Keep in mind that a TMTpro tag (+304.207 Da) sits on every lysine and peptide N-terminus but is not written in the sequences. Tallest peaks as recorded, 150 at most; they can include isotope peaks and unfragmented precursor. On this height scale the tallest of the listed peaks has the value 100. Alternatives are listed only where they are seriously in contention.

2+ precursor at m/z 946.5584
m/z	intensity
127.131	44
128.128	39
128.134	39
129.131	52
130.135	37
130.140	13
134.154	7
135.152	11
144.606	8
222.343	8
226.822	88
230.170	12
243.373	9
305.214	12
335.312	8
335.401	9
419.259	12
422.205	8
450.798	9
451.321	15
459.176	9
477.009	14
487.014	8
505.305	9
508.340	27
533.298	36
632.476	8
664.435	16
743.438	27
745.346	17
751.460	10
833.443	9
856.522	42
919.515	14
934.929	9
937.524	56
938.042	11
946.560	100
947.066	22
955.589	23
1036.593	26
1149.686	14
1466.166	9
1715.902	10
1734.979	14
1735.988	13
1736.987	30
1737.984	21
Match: NNPLLVGESGVGK
Reliability: 0.99
PTMs: only the fixed ones | Formula: C71[13C]14H144N18[15N]4O25 | Calculated monoisotopic mass: 1891.1024 Da | Error: -0.1 ppm | Explained intensity: 68% | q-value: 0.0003 | Order not fixed by the main ion series: P3-L4, G7-E8, G10-V11
Peak assignments: parent(2+) at 946.56; y7 at 937.52; reporter ion at 129.13; reporter ion at 127.13; b5 at 856.52; reporter ion at 128.13; reporter ion at 128.13; reporter ion at 130.14; b2 at 533.30; y2 at 508.34; b4 at 743.44; y8 at 1036.59; b6 at 955.59; parent(2+) M+1 at 947.07; y4 at 664.44; y1 at 451.32; y9 at 1149.69; y7-H2O at 919.52; reporter ion at 130.14; tag ion at 305.21; b1 at 419.26; reporter ion at 135.15; parent-NH3(2+) at 938.04; y5 at 751.46; a2 at 505.31; reporter ion at 134.15

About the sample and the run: Enzymatic digestion was performed using trypsin. Data were collected on Orbitrap Fusion Lumos.